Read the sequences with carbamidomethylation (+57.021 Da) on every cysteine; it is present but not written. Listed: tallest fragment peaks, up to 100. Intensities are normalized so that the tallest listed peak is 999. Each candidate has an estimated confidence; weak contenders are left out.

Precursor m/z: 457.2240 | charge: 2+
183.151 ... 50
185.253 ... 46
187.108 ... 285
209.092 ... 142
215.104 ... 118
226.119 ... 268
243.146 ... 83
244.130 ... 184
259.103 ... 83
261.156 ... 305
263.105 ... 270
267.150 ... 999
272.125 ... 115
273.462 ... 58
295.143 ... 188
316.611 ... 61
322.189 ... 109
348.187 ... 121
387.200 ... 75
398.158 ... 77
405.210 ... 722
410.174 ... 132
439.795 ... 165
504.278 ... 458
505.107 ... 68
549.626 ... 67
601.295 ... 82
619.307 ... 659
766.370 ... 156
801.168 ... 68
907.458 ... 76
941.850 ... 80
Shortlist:
* FFDVGSNK, probability 0.99
Formula: C42H60N10O13 | Precursor mass error: -0.7 ppm | Backbone bonds with an ion: 6 of 7 | Observed mass: 912.433 Da | Peptide ends: one end was not made by the enzyme | Order taken from the database: N7-K8
Fragment matches:
m/z 261.16: y2
m/z 348.19: y3
m/z 405.21: y4
m/z 504.28: y5
m/z 619.31: y6
m/z 766.37: y7
m/z 295.14: b2
m/z 410.17: b3
m/z 243.15: y2-H2O
m/z 244.13: y2-NH3
m/z 387.20: y4-H2O
m/z 601.30: y6-H2O
m/z 267.15: a2
m/z 187.11: int DV-CO
m/z 215.10: int DV
m/z 259.10: int GSN
m/z 263.11: int FD
m/z 272.13: int DVG

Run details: Sample: Homo sapiens. The digesting enzyme was trypsin. Acquisition instrument: Q Exactive. The software merged each recognised isotope cluster into one peak at charge 1.